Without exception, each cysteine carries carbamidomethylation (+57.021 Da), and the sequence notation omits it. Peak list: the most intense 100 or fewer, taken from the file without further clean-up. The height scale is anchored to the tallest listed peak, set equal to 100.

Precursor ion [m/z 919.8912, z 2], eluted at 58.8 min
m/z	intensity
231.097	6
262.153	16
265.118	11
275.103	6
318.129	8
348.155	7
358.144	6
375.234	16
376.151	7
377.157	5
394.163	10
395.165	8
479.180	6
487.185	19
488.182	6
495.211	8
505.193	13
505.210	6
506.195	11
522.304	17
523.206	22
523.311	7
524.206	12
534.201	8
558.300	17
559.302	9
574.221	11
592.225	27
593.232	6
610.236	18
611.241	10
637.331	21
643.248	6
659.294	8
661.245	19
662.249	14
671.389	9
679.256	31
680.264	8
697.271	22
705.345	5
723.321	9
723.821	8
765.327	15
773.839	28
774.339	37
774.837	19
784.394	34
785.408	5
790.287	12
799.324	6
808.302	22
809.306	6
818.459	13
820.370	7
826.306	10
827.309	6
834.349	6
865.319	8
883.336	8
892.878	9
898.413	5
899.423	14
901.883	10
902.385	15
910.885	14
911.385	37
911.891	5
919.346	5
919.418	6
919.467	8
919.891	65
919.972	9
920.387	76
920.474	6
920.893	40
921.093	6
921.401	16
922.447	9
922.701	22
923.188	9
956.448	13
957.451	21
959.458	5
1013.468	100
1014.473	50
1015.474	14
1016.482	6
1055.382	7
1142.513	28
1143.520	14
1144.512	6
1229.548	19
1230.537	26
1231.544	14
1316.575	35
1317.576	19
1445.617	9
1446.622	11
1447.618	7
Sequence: EYTESSEGGDFDFLSR (firm)
Mods: none
Formula: C79H111N19O32
Error: +2.0 ppm
Matched intensity: 73%
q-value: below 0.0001
Observed mass: 1837.768 Da
Ions assigned:
y2	262.153
y3	375.234
y4	522.304
y5	637.331
y6	784.394
y7	899.423
y8	956.448
y9	1013.468
y10	1142.513
y11	1229.548
y12	1316.575
y13	1445.617
y13++	723.321
y14++	773.839
b3	394.163
b4	523.206
b5	610.236
b6	697.271
b7	826.306
b8	883.336
b10	1055.382
y14-NH3++	765.327
b2-H2O	275.103
b3-H2O	376.151
b4-H2O	505.193
b5-H2O	592.225
b6-H2O	679.256
b7-H2O	808.302
b8-H2O	865.319
a2	265.118
a4	495.211
prec-H2O++	910.885
prec-NH3++	911.385
prec++	919.891
int TE	231.097
int TES	318.129
y4 isotope	523.311
b4 isotope	524.206
b5-H2O isotope	593.232
b5 isotope	611.241
b6-H2O isotope	680.264
y13++ isotope	723.821
y14++ isotope	774.339
y14++ 2nd isotope	774.837
b7-H2O isotope	809.306
b7 isotope	827.309
prec-NH3++ isotope	911.891
prec++ isotope	920.387
prec++ 2nd isotope	920.893
prec++ 3rd isotope	921.401
y9 isotope	1014.473
y9 2nd isotope	1015.474
y9 3rd isotope	1016.482
y10 isotope	1143.520
y12 isotope	1317.576
y13 isotope	1446.622
y13 2nd isotope	1447.618

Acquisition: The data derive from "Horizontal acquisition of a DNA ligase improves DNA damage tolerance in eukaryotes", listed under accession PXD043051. Biological source: Adineta vaga. Sample conditions: material: whole animal soluble protein extract. Digestion of the proteins employed trypsin. Acquisition instrument: timsTOF Pro.